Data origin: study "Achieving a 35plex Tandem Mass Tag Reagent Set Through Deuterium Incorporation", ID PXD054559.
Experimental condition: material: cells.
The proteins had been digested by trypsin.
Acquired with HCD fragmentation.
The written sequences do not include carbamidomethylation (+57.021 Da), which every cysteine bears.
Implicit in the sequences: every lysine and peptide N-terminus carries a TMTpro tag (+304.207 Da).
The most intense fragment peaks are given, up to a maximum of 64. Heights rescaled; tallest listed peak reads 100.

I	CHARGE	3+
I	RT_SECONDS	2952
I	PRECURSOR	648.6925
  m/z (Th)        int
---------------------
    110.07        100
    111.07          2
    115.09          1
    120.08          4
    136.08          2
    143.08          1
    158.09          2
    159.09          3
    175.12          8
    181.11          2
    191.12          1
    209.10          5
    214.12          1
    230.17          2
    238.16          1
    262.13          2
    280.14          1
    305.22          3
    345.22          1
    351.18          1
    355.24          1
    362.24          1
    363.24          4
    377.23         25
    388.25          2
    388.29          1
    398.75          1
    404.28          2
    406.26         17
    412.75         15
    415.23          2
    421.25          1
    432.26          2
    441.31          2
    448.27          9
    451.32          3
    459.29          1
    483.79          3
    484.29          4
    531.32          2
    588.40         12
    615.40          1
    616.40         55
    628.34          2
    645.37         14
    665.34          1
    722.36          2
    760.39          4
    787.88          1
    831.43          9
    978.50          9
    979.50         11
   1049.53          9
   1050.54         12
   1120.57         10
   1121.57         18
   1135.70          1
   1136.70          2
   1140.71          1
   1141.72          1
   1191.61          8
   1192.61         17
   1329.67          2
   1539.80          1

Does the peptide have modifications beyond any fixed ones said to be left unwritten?
Modifications to report: none.

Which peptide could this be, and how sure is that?
#1 TPLHAAAFADNVSGLR [almost certain, 99%]

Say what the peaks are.
110.07 immonium H | 616.40 b3+ | 377.23 b4++ | 406.26 b1+ | 412.75 b5++ | 645.37 y6+ | 588.40 a3+ | 979.50 y9+ 13C | 1120.57 y11+ | 978.50 y9+ | 1049.53 y10+ | 448.27 b6++ | 831.43 y8+ | 1191.61 y12+ | 175.12 y1+ | 209.10 HA internal | 760.39 y7+ | 484.29 b7++ 13C | 120.08 immonium F | 483.79 b7++ | 305.22 cleaved tag | 432.26 y4+ | 181.11 HA-CO internal | 415.23 y4-NH3+ | 628.34 y6-NH3+ | 531.32 y5+ | 158.09 y1-NH3+ | 280.14 HAA internal | 214.12 NV internal | 345.22 y3+ | 143.08 AA internal | 115.09 AA-CO internal | 351.18 HAAA internal

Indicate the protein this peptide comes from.
Serine/threonine-protein phosphatase 6 regulatory ankyrin repeat subunit C (ANKRD52, Q8NB46), residues 860 to 875.